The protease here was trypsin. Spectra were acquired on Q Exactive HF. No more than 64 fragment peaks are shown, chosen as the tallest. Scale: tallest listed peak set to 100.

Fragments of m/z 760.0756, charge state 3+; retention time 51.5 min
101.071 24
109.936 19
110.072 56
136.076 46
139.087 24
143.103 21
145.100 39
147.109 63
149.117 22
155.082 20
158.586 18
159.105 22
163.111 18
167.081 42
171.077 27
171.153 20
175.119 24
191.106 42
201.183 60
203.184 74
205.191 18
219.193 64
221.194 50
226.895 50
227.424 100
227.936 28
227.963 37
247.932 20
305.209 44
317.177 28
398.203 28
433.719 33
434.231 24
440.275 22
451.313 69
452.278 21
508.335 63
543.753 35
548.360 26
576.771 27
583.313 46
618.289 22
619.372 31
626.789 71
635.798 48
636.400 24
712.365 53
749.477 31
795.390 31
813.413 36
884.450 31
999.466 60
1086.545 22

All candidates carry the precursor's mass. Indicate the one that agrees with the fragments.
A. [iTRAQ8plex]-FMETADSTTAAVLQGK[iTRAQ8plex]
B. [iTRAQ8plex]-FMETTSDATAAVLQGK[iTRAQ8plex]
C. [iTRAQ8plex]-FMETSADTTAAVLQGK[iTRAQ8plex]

Option A, [iTRAQ8plex]-FMETADSTTAAVLQGK[iTRAQ8plex]. Tally of matched b and y ions: 10 for A, 8 for B and 8 for C.

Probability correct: 99%
Ions assigned:
Q immonium: 101.07
intact tag: 305.21
y1: 451.31
b1: 452.28
y2: 508.34
b2: 583.31
y3-NH3: 619.37
y3: 636.40
b3: 712.37
y4: 749.48
b4-H2O: 795.39
b4: 813.41
b5: 884.45
b6: 999.47